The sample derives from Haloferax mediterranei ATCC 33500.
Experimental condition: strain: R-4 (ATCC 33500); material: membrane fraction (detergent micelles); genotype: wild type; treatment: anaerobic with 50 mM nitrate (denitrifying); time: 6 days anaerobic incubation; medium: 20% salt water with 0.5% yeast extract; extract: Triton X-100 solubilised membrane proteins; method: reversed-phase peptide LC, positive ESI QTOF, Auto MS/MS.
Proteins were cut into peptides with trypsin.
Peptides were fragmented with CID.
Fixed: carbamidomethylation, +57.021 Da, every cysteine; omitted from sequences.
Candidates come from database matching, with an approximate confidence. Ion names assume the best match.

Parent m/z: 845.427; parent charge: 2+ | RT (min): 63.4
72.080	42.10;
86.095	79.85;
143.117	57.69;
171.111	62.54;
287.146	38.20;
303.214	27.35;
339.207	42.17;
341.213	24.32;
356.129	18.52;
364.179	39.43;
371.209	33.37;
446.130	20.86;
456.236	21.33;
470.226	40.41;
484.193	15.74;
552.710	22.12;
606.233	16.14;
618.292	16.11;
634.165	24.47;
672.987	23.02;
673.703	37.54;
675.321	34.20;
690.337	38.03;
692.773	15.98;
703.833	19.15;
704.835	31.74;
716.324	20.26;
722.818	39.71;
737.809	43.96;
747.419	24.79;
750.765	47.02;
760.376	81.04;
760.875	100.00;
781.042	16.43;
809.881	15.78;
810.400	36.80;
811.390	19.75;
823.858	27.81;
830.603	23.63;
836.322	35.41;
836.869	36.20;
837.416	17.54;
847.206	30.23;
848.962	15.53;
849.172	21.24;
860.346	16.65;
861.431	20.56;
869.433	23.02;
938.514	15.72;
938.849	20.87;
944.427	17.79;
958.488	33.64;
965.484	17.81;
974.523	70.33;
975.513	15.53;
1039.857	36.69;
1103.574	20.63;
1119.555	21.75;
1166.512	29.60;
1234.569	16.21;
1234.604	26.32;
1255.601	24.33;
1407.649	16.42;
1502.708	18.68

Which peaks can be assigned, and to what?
{"y2+": 303.214, "y7+": 861.431, "y8+": 974.523, "y9+": 1103.574, "y10+": 1234.604, "y11++": 675.321, "y12++": 703.833, "y13++": 760.376, "b2+": 171.111, "b4+": 341.213, "b5+": 456.236, "b7+": 716.324, "b9+": 944.427, "y13-NH3+": 1502.708, "b8-H2O+": 811.390, "b12-H2O+": 1255.601, "a2+": 143.117, "V immonium": 72.080, "L/I immonium": 86.095, "y13++ isotope": 760.875}

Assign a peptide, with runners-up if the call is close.
1. AVLGDMELDDTLNKR (prob. 0.99)

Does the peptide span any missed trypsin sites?
No cut occurred after K14, so the count is 1.